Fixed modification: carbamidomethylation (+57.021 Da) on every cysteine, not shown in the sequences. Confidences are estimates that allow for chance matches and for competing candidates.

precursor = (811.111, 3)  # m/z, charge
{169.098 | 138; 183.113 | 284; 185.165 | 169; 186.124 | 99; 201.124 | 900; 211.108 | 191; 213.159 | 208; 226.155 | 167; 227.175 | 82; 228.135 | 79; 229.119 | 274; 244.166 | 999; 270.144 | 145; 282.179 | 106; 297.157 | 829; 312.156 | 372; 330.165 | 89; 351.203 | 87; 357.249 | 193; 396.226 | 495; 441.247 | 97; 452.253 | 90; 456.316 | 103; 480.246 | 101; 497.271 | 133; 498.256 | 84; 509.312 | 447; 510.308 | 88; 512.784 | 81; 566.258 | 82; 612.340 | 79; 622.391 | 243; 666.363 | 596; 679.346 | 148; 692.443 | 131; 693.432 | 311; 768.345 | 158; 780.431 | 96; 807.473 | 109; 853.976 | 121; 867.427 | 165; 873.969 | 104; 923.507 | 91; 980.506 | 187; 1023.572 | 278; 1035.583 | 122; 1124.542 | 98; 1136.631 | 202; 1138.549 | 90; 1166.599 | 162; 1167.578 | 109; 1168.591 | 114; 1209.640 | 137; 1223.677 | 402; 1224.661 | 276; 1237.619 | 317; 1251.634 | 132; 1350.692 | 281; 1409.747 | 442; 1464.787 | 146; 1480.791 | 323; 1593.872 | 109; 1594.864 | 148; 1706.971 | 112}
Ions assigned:
| m/z | ion |
|---|---|
| 244.166 | y2 |
| 357.249 | y3 |
| 456.316 | y4 |
| 692.443 | y6 |
| 807.473 | y7 |
| 1035.583 | y9 |
| 1136.631 | y10 |
| 1223.677 | y11 |
| 612.340 | y11 2+ |
| 1409.747 | y12 |
| 1480.791 | y13 |
| 1593.872 | y14 |
| 1706.971 | y15 |
| 853.976 | y15 2+ |
| 229.119 | b2 |
| 330.165 | b3 |
| 498.256 | b5 |
| 226.155 | y2-H2O |
| 211.108 | b2-H2O |
| 312.156 | b3-H2O |
| 480.246 | b5-H2O |
| 201.124 | a2 |
| 270.144 | int. TPA |
| 297.157 | int. PAQ |
| 396.226 | int. PAQV |
| 509.312 | int. PAQVI |
| 622.391 | int. PAQVIL |
| 1594.864 | y14 13C |
Putative IDs:
- EVTPAQVILAWSTLDN[Deamidated]HVVIPK (0.95)
PTMs: deamidation on N16; Calculated monoisotopic mass: 2430.3159 Da; Protein match: NADP-dependent oxidoreductase domain-containing protein (FUG_LOCUS416613, A0A4U9FBU3); Protein positions: 246-267; Neutral mass: 2430.311 Da; Order not fixed by the main ion series: E1-V2, P4-A5, Q6-V7, L14-D15, H17-V18, P21-K22

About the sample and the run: The material is from Fusarium graminearum. Sample details: extract: stress granule-enriched fraction. Cleavage enzyme: trypsin. The instrument in this experiment was Q Exactive.